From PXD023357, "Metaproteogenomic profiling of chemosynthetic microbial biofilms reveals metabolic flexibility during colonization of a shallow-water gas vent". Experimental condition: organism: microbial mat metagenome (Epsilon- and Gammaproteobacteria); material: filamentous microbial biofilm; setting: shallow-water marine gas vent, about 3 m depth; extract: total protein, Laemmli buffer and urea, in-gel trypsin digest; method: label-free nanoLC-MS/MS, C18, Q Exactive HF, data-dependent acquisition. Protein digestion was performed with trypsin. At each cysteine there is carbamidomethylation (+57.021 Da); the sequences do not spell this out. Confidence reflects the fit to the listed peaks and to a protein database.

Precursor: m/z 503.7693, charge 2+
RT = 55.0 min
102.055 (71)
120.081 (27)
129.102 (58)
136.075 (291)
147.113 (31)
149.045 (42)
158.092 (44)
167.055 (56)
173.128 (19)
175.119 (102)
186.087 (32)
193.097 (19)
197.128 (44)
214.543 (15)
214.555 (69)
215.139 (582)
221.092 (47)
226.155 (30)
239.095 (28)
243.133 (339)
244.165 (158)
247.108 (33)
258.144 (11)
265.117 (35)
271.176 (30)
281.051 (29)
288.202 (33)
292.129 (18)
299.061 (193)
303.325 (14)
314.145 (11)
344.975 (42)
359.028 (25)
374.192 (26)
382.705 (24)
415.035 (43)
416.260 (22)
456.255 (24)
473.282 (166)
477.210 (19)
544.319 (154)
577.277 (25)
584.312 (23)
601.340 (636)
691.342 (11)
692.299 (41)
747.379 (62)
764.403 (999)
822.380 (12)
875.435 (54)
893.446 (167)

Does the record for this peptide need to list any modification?
No, none.

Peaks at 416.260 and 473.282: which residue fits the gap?
Gap: 57.022 | Match: glycine (G) | Residue mass: 57.021

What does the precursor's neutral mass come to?
1005.524 Da, found by subtracting 1.00728 from the m/z and multiplying the difference by 2.

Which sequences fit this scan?
LEYGAGQIR, 0.99

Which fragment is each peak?
175.119 = y1+, 288.202 = y2+, 416.260 = y3+, 473.282 = y4+, 544.319 = y5+, 601.340 = y6+, 764.403 = y7+, 382.705 = y7++, 893.446 = y8+, 243.133 = b2+, 158.092 = y1-NH3+, 271.176 = y2-NH3+, 456.255 = y4-NH3+, 584.312 = y6-NH3+, 747.379 = y7-NH3+, 374.192 = y7-NH3++, 875.435 = y8-H2O+, 215.139 = a2+, 186.087 = internal GQ, 193.097 = internal YG-CO, 221.092 = internal YG, 292.129 = internal YGA, 314.145 = internal GAGQ, 102.055 = imm. E, 136.075 = imm. Y